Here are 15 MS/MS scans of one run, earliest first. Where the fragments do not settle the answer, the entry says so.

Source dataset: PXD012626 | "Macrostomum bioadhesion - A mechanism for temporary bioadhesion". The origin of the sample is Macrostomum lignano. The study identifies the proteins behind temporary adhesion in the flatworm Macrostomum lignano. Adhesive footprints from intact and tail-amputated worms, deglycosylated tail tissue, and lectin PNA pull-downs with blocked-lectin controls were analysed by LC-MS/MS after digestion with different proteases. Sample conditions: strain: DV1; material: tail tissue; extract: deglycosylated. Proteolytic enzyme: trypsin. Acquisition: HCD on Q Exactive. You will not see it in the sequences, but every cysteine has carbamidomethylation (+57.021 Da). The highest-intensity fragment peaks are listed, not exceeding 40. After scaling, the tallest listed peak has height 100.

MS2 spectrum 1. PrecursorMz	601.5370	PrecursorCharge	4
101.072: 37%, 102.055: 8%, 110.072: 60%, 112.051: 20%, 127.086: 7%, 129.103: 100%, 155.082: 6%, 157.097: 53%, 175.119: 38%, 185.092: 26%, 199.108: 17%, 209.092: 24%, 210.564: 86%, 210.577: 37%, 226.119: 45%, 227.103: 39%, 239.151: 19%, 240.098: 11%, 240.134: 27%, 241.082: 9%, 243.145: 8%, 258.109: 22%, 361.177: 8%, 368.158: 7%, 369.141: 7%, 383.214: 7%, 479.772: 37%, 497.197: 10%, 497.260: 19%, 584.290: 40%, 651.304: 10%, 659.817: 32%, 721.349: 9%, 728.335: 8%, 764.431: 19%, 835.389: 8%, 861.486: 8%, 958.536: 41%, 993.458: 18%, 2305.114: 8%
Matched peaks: no ion series assigned
Proposed peptide: no peptide assigned

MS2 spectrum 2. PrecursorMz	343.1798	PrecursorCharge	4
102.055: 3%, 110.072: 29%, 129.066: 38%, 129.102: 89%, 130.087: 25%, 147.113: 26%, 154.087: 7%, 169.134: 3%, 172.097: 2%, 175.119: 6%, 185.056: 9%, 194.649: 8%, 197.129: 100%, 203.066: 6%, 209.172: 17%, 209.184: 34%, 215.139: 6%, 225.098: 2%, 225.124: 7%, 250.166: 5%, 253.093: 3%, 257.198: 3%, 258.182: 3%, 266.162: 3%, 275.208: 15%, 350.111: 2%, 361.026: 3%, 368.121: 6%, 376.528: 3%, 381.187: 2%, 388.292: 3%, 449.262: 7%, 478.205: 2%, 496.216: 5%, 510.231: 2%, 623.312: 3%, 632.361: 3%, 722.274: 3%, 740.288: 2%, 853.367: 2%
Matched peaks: 147.113 [y1], 275.208 [y2], 388.292 [y3], 194.649 [y3^2], 632.361 [y5], 449.262 [y7^2], 376.528 [y9^3], 853.367 [b7], 129.102 [y1-H2O], 130.087 [y1-NH3], 257.198 [y2-H2O], 258.182 [y2-NH3], 250.166 [y4-H2O^2], 225.124 [b2-H2O], 102.055 [a1], 215.139 [a2], 368.121 [DDH internal], 381.187 [DHK internal], 496.216 [DDHK internal], 510.231 [HKDE internal], 110.072 [immonium H]
Proposed peptide: EIDDHKDEIKK, confident, 98%

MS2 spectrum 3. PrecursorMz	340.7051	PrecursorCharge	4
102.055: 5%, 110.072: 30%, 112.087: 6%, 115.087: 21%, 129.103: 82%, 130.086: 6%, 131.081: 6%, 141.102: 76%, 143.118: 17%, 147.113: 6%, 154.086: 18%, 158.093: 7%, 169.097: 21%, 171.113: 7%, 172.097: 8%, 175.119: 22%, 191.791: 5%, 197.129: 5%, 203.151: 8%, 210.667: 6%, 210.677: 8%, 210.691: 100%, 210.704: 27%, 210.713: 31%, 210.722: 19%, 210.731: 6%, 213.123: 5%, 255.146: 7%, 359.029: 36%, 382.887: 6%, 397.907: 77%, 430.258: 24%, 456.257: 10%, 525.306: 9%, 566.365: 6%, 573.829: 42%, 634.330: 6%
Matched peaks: no ion series assigned
Proposed peptide: not identified

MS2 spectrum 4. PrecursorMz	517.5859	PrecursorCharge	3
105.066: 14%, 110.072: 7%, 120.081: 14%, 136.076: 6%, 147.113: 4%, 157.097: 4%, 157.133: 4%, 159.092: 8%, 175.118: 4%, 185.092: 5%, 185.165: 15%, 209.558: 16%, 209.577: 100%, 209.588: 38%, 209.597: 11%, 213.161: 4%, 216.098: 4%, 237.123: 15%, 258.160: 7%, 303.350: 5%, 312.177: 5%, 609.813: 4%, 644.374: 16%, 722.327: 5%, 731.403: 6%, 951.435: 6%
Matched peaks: no ion series assigned
Proposed peptide: none found

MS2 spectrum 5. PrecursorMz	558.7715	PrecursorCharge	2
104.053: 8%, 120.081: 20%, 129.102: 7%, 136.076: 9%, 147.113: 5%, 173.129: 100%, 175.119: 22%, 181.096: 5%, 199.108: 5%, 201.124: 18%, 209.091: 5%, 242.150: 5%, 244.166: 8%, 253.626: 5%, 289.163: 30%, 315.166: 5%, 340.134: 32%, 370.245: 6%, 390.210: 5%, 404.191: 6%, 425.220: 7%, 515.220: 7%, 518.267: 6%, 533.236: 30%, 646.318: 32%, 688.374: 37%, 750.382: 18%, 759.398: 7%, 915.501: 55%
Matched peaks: 175.119 [y1], 289.163 [y3], 404.191 [y4], 533.236 [y5], 646.318 [y6], 759.398 [y7], 515.220 [y5-H2O], 209.091 [b2-H2O], 340.134 [b3-H2O], 199.108 [a2], 104.053 [immonium M]
Proposed peptide: EPMLIEDGGR, confident, 99%

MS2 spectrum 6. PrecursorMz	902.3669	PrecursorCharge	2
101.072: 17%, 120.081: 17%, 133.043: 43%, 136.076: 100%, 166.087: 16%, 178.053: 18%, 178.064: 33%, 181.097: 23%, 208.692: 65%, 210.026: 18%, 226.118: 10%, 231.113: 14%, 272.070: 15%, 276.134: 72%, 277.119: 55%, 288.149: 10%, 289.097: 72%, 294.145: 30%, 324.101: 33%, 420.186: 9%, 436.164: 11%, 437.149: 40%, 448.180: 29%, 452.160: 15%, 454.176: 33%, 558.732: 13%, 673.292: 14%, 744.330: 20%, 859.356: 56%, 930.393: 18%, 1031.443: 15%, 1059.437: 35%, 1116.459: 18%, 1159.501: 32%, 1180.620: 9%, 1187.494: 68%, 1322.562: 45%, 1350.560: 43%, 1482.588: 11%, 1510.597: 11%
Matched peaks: no ion series assigned
Proposed peptide: unknown

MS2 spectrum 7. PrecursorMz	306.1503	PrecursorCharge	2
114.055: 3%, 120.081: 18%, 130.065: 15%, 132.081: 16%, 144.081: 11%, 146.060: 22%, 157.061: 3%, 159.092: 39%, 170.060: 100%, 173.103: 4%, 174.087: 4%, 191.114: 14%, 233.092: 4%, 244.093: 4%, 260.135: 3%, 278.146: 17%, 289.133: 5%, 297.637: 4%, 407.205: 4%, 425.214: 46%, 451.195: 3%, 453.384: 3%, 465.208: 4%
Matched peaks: no ion series assigned
Proposed peptide: none found

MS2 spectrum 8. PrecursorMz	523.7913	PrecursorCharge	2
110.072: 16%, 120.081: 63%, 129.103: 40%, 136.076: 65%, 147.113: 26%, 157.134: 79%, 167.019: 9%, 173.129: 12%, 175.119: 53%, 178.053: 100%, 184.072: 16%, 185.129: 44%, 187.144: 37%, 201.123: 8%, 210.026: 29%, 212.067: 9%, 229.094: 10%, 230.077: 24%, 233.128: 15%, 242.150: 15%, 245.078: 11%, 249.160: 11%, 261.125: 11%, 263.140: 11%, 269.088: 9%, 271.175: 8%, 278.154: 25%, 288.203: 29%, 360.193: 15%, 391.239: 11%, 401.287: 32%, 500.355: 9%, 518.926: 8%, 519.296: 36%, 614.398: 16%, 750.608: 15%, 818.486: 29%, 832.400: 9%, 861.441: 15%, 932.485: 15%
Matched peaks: 175.119 [y1], 288.203 [y2], 401.287 [y3], 500.355 [y4], 614.398 [y5], 818.486 [y7], 229.094 [b2], 271.175 [y2-NH3], 212.067 [b2-NH3], 269.088 [b3-NH3], 120.081 [immonium F]
Proposed peptide: NNGFNVLIR, confident, 98%

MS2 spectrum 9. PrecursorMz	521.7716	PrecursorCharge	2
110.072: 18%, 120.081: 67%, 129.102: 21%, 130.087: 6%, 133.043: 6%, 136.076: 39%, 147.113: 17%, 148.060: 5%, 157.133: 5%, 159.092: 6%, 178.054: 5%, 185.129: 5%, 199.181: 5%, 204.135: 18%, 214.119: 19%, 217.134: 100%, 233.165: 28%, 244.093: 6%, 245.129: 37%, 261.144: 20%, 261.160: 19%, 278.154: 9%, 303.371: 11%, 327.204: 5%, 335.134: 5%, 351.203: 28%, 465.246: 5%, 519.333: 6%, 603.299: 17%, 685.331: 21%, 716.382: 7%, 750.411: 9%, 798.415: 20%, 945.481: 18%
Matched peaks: 147.113 [y1], 204.135 [y2], 351.203 [y3], 465.246 [y4], 685.331 [y6], 798.415 [y7], 945.481 [y8], 245.129 [b2], 129.102 [y1-H2O], 130.087 [y1-NH3], 217.134 [a2], 233.165 [FL-CO internal], 261.160 [FL internal], 335.134 [GYN internal], 120.081 [immonium F], 136.076 [immonium Y]
Proposed peptide: PFLGYNFGK, fairly confident, 90%

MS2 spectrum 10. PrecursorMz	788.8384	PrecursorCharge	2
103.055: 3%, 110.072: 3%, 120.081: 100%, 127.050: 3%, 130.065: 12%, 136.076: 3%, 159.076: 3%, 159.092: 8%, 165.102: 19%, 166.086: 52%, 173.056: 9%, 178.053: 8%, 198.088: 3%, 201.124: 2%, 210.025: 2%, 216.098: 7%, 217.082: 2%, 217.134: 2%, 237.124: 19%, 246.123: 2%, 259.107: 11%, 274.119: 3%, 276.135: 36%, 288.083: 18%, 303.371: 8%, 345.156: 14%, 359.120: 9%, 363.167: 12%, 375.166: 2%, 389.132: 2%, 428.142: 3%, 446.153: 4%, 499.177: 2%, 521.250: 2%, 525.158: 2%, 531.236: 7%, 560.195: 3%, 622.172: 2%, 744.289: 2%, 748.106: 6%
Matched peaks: no ion series assigned
Proposed peptide: unidentified

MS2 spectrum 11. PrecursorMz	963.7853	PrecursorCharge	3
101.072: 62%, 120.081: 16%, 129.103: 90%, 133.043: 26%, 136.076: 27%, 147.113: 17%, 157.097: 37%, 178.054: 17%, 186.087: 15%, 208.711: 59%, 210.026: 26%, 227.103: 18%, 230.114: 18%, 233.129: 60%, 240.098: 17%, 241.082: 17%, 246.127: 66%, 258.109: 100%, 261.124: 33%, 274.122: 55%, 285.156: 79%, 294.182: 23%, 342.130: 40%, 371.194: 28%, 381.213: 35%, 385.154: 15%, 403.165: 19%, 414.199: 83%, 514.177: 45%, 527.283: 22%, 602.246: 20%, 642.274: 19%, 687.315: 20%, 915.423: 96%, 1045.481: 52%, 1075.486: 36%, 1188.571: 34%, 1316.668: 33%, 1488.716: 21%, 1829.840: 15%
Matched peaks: no ion series assigned
Proposed peptide: not identified

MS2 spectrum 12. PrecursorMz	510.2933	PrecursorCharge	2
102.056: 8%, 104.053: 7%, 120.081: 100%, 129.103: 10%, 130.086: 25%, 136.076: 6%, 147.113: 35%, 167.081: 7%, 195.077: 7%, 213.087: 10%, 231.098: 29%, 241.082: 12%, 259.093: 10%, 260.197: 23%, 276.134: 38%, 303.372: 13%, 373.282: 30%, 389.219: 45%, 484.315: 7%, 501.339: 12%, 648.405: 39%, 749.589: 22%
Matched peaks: 147.113 [y1], 260.197 [y2], 373.282 [y3], 501.339 [y4], 648.405 [y5], 259.093 [b2], 129.103 [y1-H2O], 130.086 [y1-NH3], 484.315 [y4-NH3], 241.082 [b2-H2O], 102.056 [a1], 231.098 [a2], 276.134 [FQ internal], 389.219 [IFQ internal], 120.081 [immonium F]
Proposed peptide: EEIFQLLK, confident, 98%

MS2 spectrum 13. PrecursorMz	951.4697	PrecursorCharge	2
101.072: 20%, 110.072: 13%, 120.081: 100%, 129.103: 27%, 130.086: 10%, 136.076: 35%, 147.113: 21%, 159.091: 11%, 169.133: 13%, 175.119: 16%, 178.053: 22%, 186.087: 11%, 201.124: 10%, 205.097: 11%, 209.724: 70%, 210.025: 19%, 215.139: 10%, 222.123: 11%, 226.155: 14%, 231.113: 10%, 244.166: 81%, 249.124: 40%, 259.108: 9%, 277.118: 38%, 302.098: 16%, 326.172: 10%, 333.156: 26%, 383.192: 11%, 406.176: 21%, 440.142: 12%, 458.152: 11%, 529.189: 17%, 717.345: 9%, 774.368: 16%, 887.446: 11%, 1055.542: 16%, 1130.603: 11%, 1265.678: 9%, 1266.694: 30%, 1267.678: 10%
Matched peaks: no ion series assigned
Proposed peptide: unidentified

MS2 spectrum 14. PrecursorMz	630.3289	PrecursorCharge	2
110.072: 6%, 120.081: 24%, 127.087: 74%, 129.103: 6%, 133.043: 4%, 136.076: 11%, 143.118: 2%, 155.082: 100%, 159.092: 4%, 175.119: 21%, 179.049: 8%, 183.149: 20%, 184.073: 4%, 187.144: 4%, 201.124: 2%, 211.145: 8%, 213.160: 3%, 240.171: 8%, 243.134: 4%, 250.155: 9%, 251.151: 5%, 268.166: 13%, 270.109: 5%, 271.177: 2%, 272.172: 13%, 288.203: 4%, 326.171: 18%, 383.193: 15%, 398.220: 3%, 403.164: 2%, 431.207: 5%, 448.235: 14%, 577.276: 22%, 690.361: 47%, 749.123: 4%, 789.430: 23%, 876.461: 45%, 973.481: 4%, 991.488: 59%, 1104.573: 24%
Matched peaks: no ion series assigned
Proposed peptide: not identified
A peptide near this m/z would explain some peaks: GPLDSVLECLR, charge 2, m/z 629.83; its peaks: 155.082 [b2], 175.119 [y1], 268.166 [b3], 288.203 [y2], 383.193 [b4], 448.235 [y3], 577.276 [y4], 690.361 [y5], 789.430 [y6], 876.461 [y7], 991.488 [y8], 1104.573 [y9]

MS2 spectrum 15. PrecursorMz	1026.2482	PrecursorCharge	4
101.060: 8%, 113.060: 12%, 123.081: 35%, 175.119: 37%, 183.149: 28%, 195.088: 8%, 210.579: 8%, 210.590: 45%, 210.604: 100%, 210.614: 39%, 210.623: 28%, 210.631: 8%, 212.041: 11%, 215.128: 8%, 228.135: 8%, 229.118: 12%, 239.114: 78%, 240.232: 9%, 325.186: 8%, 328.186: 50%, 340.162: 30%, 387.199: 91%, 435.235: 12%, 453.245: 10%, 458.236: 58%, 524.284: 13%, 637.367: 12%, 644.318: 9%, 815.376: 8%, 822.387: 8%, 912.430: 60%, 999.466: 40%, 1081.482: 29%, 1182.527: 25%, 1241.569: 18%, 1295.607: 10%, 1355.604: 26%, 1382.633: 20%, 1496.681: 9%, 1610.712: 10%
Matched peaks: no ion series assigned
Proposed peptide: unknown